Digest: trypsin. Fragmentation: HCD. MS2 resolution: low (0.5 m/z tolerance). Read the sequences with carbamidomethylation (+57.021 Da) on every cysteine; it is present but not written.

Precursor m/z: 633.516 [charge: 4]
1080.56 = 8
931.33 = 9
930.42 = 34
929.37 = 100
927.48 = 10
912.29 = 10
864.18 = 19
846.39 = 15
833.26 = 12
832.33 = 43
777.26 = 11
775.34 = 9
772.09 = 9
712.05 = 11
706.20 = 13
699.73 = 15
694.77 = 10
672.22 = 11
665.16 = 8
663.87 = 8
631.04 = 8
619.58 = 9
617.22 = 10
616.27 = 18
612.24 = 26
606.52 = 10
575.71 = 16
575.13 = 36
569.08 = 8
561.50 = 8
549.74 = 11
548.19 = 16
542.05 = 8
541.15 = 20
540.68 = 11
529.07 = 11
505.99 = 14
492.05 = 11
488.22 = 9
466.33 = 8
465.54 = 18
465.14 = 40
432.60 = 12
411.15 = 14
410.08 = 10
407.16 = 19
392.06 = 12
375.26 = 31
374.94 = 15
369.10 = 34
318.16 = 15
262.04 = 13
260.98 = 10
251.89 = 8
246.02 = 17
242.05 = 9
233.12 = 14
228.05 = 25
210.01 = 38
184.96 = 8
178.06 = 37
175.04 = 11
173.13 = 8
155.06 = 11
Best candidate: CIHHGDGSFSCACLPGYAGDGHR (confidence 99%)
Mods: only the fixed ones | Formula: C104H151N35O34S3 | Bond coverage: 13 of 22 | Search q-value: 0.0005 | Precursor neutral mass: 2530.035 Da | Residues the ladder does not order: C1-H3, G5-G7, F9-S10, C11-A12, C13-L14, G19-D20, G21-H22
Fragment annotation:
175.04 y1 +R
369.10 y3 +GH
541.15 y5 +GD
612.24 y6 +A
775.34 y7 +Y
832.33 y8 +G
929.37 y9 +P
465.14 y9(2+)
411.15 b3 +CIH
548.19 b4 +H
777.26 b7 +GDG
432.60 b8(2+) +S
549.74 b10(2+) +FS
665.16 b12(2+) +CA
246.02 a2
542.05 y5 M+1
833.26 y8 M+1
930.42 y9 M+1